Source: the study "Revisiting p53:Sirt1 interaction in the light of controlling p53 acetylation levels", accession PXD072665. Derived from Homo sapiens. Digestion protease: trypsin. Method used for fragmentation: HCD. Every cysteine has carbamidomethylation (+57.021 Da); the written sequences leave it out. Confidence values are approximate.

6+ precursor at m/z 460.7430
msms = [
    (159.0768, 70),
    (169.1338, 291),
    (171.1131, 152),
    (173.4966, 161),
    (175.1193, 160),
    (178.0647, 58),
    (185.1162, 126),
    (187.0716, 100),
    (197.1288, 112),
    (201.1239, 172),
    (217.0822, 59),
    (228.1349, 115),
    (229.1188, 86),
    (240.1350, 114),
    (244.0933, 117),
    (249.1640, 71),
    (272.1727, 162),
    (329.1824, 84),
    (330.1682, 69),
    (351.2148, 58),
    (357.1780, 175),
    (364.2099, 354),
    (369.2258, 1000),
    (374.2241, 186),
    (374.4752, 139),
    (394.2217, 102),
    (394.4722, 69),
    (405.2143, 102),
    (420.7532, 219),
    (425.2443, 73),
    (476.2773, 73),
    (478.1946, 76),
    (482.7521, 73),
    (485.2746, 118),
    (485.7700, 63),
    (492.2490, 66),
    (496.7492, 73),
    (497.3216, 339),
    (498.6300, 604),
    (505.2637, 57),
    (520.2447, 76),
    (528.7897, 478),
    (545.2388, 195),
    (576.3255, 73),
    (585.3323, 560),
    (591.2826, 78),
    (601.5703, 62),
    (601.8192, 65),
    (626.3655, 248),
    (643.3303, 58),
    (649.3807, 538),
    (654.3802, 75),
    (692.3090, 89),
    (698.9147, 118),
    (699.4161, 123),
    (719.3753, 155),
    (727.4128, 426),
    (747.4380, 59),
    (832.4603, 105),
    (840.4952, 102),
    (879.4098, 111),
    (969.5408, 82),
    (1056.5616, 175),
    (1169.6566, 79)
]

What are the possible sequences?
#1 LGGEYAKLCCNPVKLSEITEKPPR [confident, 99%]

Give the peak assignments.
175.1193 = y1, 272.1727 = y2, 369.2258 = y3, 185.1162 = y3 2+, 497.3216 = y4, 249.1640 = y4 2+, 626.3655 = y5, 727.4128 = y6, 364.2099 = y6 2+, 840.4952 = y7, 420.7532 = y7 2+, 969.5408 = y8, 485.2746 = y8 2+, 528.7897 = y9 2+, 1169.6566 = y10, 585.3323 = y10 2+, 649.3807 = y11 2+, 698.9147 = y12 2+, 747.4380 = y13 2+, 498.6300 = y13 3+, 643.3303 = y16 3+, 171.1131 = b2, 228.1349 = b3, 357.1780 = b4, 520.2447 = b5, 591.2826 = b6, 719.3753 = b7, 832.4603 = b8, 496.7492 = b9 2+, 351.2148 = y3-H2O, 576.3255 = y10-H2O 2+, 329.1824 = a4, 492.2490 = a5, 159.0768 = GE-CO internal, 169.1338 = PV-CO internal, 187.0716 = GE internal, 197.1288 = PV internal, 201.1239 = LS internal, 217.0822 = SE internal, 244.0933 = GGE internal, 330.1682 = LSE internal, 654.3802 = PVKLSE internal, 699.4161 = y12 2+ 13C